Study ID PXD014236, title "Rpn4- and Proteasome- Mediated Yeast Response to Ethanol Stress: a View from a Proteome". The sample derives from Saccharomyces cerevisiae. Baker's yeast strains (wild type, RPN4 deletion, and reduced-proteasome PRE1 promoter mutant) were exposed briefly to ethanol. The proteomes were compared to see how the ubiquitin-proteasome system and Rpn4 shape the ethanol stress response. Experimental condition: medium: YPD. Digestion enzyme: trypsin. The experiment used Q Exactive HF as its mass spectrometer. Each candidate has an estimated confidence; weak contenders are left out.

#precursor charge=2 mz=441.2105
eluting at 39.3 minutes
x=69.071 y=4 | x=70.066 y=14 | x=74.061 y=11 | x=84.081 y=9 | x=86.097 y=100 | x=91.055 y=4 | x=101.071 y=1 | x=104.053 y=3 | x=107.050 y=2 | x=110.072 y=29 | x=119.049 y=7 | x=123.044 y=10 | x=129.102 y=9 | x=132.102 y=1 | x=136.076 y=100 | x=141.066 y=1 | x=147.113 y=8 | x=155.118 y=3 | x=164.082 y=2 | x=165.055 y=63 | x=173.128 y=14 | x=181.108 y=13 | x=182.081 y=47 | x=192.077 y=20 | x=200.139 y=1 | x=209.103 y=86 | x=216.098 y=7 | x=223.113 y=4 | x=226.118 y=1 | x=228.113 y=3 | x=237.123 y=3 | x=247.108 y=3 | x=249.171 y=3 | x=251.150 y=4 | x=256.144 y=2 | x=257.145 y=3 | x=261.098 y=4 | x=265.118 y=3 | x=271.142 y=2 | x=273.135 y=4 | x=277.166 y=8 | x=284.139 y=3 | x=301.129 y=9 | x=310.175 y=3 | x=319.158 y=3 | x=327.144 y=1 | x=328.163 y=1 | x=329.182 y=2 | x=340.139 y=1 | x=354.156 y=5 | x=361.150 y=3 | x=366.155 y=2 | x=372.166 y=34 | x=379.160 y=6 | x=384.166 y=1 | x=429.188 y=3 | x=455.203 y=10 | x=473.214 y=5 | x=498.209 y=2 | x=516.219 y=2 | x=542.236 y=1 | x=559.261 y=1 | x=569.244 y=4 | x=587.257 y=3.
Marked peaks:
74.061,imm(T)
86.097,imm(L/I)
110.072,imm(H)
136.076,imm(Y)
181.108,a2
182.081,y1
209.103,b2
216.098,TN internal
237.123,YT-28 internal
247.108,YT-18 internal
265.118,YT internal
273.135,HY-28 internal
301.129,HY internal
329.182,TNL internal
354.156,b3-18
361.150,YTN-18 internal
372.166,b3
379.160,YTN internal
455.203,b4-18
473.214,b4
516.219,HYTN internal
559.261,a5
569.244,b5-18
587.257,b5
Match: AHYTNLY
Conf.: highly likely
Chemical formula: C41H56N10O12 | Calculated mass: 880.4079 Da | Precursor error: -1.7 ppm | Matched intensity: 68% | Bond coverage: 5 of 6 | Source protein: Polyadenylate-binding protein, cytoplasmic and nuclear (PAB1, P04147) | Residues: 216-222 | Measured neutral mass: 880.406 Da | Termini: one end was not made by the enzyme